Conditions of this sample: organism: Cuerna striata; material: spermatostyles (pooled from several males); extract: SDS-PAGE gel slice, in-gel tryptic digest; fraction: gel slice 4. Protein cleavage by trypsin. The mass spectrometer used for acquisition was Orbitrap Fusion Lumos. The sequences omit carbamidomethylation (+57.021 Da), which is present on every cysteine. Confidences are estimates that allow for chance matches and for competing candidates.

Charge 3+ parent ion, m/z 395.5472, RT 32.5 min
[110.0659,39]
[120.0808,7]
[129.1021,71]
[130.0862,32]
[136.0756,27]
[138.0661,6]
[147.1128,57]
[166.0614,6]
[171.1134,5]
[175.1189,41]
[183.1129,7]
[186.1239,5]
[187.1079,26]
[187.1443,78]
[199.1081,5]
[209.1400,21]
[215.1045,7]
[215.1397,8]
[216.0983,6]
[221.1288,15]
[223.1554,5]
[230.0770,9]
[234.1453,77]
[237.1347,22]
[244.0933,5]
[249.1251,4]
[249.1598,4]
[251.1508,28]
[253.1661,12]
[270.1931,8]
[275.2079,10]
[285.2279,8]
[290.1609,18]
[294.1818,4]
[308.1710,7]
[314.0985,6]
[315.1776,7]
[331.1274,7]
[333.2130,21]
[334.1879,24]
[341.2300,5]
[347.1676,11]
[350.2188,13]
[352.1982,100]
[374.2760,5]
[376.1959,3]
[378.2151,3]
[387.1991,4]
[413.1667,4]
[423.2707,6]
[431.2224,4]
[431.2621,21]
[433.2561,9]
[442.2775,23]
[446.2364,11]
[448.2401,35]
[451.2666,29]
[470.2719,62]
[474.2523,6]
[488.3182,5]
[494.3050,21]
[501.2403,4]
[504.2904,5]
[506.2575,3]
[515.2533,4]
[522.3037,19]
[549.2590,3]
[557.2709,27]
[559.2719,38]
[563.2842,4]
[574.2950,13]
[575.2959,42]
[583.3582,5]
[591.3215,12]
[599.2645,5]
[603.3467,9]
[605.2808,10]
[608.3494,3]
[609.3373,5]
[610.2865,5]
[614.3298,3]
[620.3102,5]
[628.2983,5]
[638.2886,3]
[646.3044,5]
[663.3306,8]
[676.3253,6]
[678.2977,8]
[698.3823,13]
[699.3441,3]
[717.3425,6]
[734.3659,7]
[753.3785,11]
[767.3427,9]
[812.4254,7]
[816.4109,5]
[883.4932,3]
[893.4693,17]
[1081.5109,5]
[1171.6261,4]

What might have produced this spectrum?
- TLHVASQDVSK, 99%

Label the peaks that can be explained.
y1 +K: 147.1128
y2 +S: 234.1453
y3 +V: 333.2130
y4 +D: 448.2401
y6 +SQ: 663.3306
y7 +A: 734.3659
b2 +TL: 215.1397
b3 +H: 352.1982
b4 +V: 451.2666
b5 +A: 522.3037
b6 +S: 609.3373
y1-H2O: 129.1021
y1-NH3: 130.0862
y5-NH3: 559.2719
y6-NH3: 646.3044
y7-NH3: 717.3425
y8-NH3: 816.4109
b3-H2O: 334.1879
b4-H2O: 433.2561
b5-H2O: 504.2904
b6-H2O: 591.3215
a2: 187.1443
a4: 423.2707
a5: 494.3050
int(HVA): 308.1710
int(SQD): 331.1274
int(LHV): 350.2188
Probable co-eluting peptide: LRAEIDNVKK/3 at m/z 395.90, with b2 270.1931, y2 275.2079, b3 341.2300, y3 374.2760, b4 470.2719, y4 488.3182, b5 583.3582, y5 603.3467, b6 698.3823, b7 812.4254